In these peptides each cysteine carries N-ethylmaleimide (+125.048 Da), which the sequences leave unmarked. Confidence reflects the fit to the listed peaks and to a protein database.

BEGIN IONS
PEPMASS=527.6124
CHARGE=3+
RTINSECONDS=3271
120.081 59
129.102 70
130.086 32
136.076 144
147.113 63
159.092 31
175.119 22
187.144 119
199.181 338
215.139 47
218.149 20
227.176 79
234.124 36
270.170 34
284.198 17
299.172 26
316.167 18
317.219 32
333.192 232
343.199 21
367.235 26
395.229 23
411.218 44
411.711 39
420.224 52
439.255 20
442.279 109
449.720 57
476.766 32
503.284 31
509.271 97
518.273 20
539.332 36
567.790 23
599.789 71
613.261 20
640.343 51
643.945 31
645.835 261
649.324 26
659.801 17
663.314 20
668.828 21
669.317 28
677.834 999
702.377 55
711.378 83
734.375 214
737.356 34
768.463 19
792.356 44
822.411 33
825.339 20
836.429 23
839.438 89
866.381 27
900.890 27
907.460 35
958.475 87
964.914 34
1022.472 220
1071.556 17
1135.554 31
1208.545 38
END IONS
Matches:
1. IIGVYM[+15.9949]IRGNDWK (prob. 99%)
Chemical formula: C72H113N19O19S; Monoisotopic mass: 1579.8181 Da; Bonds covered: 6 of 12; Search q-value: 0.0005; Neutral mass: 1579.815 Da; Stretches of unproven order: Y5-D11
Identified fragments:
- y(1), 147.113
- y(2), 333.192
- y(9)^2, 599.789
- y(10)^2, 649.324
- y(11)^2, 677.834
- y(12)^2, 734.375
- b(2), 227.176
- b(3), 284.198
- y(1)-H2O, 129.102
- y(1)-NH3, 130.086
- y(2)-NH3, 316.167
- y(9)-CH4SO^2, 567.790
- y(11)-CH4SO^2, 645.835
- y(11)-H2O^2, 668.828
- y(11)-NH3^2, 669.317
- y(12)-CH4SO^2, 702.377
- a(2), 199.181
- imm Y, 136.076
- imm W, 159.092

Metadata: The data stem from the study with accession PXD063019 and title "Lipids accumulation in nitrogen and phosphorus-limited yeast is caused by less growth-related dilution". Species listed for the study: Yarrowia lipolytica and Rhodotorula toruloides. Digestion was done with trypsin. Fragmentation method: HCD.